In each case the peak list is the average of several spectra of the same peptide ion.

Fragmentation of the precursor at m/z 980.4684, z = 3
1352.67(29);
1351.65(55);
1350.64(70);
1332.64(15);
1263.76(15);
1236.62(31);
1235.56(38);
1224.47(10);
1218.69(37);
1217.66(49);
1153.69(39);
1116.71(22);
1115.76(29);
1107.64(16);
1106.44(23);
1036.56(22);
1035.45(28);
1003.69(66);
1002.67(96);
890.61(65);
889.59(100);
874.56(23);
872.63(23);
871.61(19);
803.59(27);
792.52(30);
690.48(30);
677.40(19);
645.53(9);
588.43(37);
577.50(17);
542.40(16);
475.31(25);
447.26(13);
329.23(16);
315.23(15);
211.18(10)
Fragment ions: 588.43 y5 | 889.59 y8 | 1002.67 y9 | 1115.76 y10 | 677.40 b5 | 792.52 b6 | 1035.45 b8 | 1106.44 b9 | 1235.56 b10 | 1350.64 b11 | 871.61 y8-H2O | 872.63 y8-NH3 | 1217.66 b10-H2O | 1332.64 b11-H2O | 890.61 y8 isotope | 1003.69 y9 isotope | 1036.56 b8 isotope | 1116.71 y10 isotope | 1218.69 b10-H2O isotope | 1236.62 b10 isotope | 1351.65 b11 isotope
Possible identities:
  REYVEDQDAEDPDDFIISLTTQIAR (probable)
Modified residues: none
Chemical formula: C126H195N33O48
Theoretical neutral mass: 2938.3832 Da
Share of listed intensity explained: 74%
Backbone bonds with an ion: 10 of 24
Stretches of unproven order: R1-E5, Q7-D8, P12-F15, S18-T20, T21-R25

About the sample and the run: Organism(s): Zea mays. Peptide fragmentation: HCD. Fragment m/z values are accurate only to about 0.5.